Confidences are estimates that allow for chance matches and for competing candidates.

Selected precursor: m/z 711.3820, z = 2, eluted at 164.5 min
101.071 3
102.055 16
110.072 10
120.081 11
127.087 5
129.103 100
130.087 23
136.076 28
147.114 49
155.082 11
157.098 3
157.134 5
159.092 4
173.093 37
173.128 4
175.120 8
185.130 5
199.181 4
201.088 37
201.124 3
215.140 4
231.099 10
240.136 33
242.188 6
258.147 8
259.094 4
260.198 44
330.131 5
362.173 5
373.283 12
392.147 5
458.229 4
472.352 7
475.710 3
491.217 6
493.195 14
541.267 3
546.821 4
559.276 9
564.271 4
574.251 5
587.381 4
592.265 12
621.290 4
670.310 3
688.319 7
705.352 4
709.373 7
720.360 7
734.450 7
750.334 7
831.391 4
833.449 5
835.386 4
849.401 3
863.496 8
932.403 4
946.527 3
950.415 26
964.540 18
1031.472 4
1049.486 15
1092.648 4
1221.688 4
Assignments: 147.11 y1 +K; 260.20 y2 +L; 373.28 y3 +I; 472.35 y4 +V; 587.38 y5 +D; 734.45 y6 +F; 863.50 y7 +E; 964.54 y8 +T; 546.82 y9++ +K; 1221.69 y10 +E; 201.09 b2 +AE; 330.13 b3 +E; 458.23 b4 +K; 559.28 b5 +T; 688.32 b6 +E; 835.39 b7 +F; 950.42 b8 +D; 475.71 b8++; 1049.49 b9 +V; 129.10 y1-H2O; 130.09 y1-NH3; 242.19 y2-H2O; 946.53 y8-H2O; 541.27 b5-H2O; 670.31 b6-H2O; 932.40 b8-H2O; 1031.47 b9-H2O; 173.09 a2; 231.10 int(TE); 240.14 int(EK-H2O); 258.15 int(EK); 259.09 int(EE); 362.17 int(FDV); 392.15 int(EFD); 491.22 int(EFDV); 493.20 int(TEFD); 102.06 E immonium; 120.08 F immonium
Proposed sequence: AEEKTEFDVILK
Conf.: 99%
PTMs: none; Molecular formula: C64H104N14O22; Theoretical neutral mass: 1420.7450 Da; Bonds covered: 10 of 11; Precursor neutral mass: 1420.749 Da; Cleavage: one end was not made by the enzyme

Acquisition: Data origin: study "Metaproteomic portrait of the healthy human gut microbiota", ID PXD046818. Re-analysis of ten public label-free fecal metaproteomics datasets from healthy adults across several countries, aiming to define core and variable gut microbial functions and taxon contributions to metabolic pathways. Results are rank-based or averaged across datasets because preparation and analytical methods differ. Recorded for this sample: organism: human gut metagenome; material: feces; clinical group: healthy. Proteolysis was carried out with trypsin. Which instrument and fragmentation? orbitrap and HCD.